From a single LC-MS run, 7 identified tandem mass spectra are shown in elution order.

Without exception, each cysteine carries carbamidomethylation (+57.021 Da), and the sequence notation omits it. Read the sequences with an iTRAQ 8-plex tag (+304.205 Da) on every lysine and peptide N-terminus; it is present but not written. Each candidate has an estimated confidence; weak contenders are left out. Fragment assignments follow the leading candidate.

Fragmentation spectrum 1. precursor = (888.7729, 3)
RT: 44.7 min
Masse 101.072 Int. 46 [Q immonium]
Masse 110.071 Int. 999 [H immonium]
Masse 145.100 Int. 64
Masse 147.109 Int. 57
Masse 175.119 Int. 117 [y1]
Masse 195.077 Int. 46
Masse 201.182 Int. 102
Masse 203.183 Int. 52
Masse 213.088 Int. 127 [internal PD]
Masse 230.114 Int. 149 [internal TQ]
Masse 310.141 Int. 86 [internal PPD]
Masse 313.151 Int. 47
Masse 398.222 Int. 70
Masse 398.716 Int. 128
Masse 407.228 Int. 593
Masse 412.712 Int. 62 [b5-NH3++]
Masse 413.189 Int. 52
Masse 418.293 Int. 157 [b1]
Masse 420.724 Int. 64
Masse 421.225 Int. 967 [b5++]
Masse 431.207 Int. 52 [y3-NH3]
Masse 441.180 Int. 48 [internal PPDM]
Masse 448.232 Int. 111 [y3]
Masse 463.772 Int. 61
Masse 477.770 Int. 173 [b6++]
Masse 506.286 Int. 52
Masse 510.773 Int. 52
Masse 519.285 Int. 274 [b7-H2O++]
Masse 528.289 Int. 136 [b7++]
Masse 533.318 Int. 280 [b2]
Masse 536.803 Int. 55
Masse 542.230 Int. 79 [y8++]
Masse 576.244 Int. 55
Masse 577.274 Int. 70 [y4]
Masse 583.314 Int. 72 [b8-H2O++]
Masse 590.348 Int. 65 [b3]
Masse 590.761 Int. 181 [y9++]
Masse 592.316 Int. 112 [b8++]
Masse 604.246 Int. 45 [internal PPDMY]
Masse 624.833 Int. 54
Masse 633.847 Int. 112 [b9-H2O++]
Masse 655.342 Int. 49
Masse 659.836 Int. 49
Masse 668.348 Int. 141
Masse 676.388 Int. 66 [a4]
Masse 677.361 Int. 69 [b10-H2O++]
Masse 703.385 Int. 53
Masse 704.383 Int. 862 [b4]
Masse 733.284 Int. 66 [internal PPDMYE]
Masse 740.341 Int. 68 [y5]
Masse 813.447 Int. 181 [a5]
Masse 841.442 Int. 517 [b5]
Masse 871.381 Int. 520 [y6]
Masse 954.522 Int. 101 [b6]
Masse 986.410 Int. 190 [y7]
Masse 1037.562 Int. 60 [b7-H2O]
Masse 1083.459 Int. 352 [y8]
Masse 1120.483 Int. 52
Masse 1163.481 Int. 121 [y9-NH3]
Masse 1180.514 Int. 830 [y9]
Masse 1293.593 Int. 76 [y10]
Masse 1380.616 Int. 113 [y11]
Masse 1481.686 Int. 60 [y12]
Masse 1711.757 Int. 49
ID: LDGNHITQTSLPPDMYECLR (very high, 99%)
Theoretical neutral mass: 2663.2990 Da | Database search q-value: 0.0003 | Neutral mass: 2663.297 Da | Stretches of unproven order: C18-L19

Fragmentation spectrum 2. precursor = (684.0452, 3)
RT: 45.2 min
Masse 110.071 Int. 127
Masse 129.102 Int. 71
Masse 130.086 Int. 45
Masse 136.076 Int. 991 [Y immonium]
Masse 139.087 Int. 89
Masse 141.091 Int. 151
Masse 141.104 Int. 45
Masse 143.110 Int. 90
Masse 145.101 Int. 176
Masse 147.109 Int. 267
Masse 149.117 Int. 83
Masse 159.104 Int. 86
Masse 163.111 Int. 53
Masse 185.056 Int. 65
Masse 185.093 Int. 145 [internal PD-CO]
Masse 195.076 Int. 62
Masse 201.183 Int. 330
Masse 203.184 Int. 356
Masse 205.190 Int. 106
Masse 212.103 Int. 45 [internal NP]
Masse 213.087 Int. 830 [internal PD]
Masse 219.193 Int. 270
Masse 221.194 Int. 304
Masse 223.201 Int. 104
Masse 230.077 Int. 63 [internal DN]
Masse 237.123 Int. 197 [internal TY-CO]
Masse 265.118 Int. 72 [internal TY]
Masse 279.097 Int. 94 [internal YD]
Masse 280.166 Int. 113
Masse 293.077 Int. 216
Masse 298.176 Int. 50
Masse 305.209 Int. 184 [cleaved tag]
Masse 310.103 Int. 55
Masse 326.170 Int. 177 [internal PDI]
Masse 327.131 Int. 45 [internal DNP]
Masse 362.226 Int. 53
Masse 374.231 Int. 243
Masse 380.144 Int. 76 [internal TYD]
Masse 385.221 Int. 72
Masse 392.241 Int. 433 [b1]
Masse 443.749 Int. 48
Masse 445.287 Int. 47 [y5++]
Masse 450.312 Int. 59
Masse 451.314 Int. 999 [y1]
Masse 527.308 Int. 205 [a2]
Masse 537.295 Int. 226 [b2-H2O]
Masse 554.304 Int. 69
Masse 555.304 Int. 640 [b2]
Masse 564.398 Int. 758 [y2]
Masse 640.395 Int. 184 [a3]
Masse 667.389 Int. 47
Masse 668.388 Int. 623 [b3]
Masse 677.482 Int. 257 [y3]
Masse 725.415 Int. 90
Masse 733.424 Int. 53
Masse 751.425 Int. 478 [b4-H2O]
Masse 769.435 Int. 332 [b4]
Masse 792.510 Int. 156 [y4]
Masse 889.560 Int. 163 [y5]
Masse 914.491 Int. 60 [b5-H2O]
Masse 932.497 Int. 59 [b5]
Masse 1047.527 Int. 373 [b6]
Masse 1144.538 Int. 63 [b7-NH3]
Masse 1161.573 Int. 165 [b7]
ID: SYLTYDNPDILK (very high, 99%)
Theoretical neutral mass: 2049.1244 Da | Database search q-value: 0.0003 | Neutral mass: 2049.114 Da | Stretches of unproven order: none

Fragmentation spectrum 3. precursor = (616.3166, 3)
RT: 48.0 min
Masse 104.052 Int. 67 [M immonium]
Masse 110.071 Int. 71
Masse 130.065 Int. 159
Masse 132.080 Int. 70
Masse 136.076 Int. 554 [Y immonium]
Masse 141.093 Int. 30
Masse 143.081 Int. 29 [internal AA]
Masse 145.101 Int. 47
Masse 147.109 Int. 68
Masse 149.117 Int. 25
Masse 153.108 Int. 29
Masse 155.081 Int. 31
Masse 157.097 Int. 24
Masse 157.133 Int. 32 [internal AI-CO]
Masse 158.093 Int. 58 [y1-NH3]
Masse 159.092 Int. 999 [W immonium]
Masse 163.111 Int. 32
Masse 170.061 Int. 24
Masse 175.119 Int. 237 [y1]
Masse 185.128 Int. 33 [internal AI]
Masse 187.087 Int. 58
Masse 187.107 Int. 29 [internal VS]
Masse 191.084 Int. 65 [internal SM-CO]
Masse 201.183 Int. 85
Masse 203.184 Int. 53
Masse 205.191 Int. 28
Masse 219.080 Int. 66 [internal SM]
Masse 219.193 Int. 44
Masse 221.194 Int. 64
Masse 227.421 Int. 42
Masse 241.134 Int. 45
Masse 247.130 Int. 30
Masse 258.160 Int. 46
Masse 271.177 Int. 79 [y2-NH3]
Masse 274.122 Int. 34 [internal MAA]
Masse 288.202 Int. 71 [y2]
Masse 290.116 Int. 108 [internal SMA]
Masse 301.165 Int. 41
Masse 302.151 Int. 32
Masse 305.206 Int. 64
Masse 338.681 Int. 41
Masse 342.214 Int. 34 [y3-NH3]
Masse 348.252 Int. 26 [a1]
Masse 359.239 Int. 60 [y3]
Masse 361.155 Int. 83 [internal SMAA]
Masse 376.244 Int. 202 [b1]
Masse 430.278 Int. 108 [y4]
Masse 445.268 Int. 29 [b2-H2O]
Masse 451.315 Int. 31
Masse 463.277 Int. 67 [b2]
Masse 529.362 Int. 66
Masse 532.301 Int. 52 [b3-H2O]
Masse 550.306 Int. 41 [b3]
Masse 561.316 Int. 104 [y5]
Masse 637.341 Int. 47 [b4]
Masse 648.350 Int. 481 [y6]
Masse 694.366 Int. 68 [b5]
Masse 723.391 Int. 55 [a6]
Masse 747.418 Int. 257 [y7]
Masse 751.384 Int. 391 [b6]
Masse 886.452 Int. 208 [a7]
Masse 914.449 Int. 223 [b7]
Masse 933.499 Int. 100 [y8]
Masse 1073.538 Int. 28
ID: ASSSGGYWVSMAAIR (very high, 99%)
Theoretical neutral mass: 1845.9350 Da | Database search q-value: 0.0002 | Neutral mass: 1845.928 Da | Stretches of unproven order: none

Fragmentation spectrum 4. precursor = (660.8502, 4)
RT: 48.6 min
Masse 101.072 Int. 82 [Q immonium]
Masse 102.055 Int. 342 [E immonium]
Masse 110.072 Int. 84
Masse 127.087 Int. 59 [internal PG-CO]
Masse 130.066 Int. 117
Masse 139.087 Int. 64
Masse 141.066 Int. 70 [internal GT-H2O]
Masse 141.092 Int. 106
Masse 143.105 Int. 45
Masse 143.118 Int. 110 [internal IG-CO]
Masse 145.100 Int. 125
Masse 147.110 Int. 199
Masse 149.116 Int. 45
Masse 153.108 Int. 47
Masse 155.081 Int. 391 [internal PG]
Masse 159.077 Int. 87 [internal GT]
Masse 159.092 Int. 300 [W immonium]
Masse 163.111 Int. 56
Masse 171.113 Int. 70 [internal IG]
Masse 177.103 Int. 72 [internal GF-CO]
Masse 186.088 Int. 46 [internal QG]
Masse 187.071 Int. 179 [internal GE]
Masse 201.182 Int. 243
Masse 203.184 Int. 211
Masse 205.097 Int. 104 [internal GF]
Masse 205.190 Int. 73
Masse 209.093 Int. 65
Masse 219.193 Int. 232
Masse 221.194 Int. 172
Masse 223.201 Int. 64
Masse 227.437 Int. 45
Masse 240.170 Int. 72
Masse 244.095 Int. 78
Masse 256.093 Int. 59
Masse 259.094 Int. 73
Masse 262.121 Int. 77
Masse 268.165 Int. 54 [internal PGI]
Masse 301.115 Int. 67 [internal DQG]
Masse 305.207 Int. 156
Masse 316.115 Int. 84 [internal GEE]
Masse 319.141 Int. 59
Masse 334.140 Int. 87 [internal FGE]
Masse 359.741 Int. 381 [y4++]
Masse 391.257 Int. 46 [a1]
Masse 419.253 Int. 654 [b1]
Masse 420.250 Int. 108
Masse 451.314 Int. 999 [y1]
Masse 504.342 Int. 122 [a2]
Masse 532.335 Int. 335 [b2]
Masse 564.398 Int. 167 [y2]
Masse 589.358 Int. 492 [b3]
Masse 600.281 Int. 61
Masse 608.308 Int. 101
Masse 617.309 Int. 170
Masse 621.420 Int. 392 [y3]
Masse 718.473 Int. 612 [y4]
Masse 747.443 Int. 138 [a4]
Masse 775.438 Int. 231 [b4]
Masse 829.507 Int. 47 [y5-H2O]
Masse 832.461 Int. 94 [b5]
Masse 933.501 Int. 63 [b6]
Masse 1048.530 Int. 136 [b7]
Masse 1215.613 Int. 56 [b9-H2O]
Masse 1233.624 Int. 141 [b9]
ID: NIGWGTDQGIGGFGEEPGIK (very high, 99%)
Theoretical neutral mass: 2639.3805 Da | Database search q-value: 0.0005 | Neutral mass: 2639.372 Da | Stretches of unproven order: Q8-G9, I10-E16

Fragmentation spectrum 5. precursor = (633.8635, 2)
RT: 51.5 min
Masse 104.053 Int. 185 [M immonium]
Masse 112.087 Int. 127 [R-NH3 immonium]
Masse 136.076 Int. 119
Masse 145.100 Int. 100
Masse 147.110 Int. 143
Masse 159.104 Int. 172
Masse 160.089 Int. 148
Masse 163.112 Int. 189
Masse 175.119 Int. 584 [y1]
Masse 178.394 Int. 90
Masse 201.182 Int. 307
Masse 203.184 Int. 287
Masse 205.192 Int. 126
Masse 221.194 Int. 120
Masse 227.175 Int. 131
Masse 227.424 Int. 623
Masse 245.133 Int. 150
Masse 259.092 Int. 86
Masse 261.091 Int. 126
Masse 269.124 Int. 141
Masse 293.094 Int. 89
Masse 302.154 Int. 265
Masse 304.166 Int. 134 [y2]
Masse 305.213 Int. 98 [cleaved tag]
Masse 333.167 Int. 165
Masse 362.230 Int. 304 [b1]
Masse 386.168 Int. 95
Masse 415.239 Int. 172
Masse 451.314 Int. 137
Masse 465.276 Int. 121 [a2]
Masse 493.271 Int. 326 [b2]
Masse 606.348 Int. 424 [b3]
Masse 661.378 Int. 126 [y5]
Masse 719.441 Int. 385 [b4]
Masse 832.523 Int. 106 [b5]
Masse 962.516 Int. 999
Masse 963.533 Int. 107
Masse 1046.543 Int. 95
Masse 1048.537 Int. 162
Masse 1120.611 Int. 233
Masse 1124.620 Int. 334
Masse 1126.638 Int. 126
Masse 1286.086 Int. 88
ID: GMLLLMER (very high, 99%)
Theoretical neutral mass: 1265.7143 Da | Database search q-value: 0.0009 | Neutral mass: 1265.712 Da | Stretches of unproven order: none

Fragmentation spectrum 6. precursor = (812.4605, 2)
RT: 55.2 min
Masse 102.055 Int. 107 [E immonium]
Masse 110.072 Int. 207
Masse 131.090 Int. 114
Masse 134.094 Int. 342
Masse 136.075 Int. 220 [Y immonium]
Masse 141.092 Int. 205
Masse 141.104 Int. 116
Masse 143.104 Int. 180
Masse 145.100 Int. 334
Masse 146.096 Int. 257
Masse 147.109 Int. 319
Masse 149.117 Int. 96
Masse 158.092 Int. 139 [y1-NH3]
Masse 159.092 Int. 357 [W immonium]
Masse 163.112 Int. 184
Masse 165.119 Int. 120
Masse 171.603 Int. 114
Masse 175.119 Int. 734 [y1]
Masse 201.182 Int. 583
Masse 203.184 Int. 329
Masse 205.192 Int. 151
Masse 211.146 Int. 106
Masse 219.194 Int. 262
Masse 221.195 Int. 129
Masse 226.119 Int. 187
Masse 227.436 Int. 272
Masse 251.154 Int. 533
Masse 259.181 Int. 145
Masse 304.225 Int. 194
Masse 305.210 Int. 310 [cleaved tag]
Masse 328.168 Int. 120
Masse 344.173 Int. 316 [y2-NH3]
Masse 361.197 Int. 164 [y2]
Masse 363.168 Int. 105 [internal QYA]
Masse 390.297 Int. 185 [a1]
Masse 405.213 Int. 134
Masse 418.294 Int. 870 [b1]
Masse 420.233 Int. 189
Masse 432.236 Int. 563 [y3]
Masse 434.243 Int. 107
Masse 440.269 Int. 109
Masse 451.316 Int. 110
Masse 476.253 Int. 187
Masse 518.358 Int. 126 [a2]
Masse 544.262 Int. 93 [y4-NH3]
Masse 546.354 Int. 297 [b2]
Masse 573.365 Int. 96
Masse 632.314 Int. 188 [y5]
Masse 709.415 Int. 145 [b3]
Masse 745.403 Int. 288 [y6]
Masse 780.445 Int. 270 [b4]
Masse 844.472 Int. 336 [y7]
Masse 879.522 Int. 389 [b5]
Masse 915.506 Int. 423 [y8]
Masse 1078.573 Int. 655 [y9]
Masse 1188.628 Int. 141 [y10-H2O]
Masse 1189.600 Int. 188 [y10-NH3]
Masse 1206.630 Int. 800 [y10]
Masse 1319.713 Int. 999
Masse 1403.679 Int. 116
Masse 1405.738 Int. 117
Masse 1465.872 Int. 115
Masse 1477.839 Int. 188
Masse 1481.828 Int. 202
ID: LQYAVIAEAWR (very high, 99%)
Theoretical neutral mass: 1622.9087 Da | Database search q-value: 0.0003 | Neutral mass: 1622.906 Da | Stretches of unproven order: A7-E8

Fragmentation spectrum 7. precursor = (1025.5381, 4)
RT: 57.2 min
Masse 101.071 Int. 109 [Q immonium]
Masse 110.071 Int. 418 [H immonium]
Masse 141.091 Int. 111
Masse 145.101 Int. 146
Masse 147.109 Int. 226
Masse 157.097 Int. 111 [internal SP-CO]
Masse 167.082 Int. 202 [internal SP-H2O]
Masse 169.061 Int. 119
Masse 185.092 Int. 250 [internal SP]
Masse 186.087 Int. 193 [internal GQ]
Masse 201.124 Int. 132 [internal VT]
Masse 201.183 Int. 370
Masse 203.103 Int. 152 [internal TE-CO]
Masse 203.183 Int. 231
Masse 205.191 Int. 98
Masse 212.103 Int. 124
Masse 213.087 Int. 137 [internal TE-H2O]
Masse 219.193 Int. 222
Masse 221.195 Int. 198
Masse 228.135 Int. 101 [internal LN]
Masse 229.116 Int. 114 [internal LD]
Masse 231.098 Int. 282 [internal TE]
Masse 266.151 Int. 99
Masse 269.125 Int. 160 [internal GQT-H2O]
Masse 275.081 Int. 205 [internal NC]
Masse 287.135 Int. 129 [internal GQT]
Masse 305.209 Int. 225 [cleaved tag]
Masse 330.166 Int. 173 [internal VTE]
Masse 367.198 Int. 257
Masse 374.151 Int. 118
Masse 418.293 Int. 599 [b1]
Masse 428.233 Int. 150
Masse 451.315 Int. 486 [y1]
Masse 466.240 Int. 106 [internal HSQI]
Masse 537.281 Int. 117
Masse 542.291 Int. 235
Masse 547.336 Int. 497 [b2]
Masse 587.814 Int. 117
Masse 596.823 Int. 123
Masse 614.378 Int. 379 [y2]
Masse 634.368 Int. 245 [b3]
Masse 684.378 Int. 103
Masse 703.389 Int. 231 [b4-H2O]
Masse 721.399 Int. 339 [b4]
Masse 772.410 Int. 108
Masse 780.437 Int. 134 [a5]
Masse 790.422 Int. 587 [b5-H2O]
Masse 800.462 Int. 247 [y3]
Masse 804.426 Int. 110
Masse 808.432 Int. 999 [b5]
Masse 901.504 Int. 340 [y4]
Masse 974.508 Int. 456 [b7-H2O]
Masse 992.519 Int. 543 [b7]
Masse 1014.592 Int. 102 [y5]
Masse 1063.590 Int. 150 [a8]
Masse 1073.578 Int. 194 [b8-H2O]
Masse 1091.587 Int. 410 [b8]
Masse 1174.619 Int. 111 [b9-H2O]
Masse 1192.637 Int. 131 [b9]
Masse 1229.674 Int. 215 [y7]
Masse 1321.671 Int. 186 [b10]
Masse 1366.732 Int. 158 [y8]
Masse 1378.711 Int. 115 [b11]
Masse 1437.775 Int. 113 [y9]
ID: IESSSPSVTEGQTLDLNCVVAGLAHSQITWYK (very high, 99%)
Theoretical neutral mass: 4098.1193 Da | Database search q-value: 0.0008 | Neutral mass: 4098.123 Da | Stretches of unproven order: P6-S7, Q12-L23, S26-Q27

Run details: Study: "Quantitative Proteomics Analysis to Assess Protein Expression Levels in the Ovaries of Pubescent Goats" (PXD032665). Biological source: Capra hircus. Conditions of this sample: strain: Anhui white goat; material: ovary; itraq mix: prepubertal and pubertal ovaries. enzyme=trypsin. Instrument = Q Exactive HF.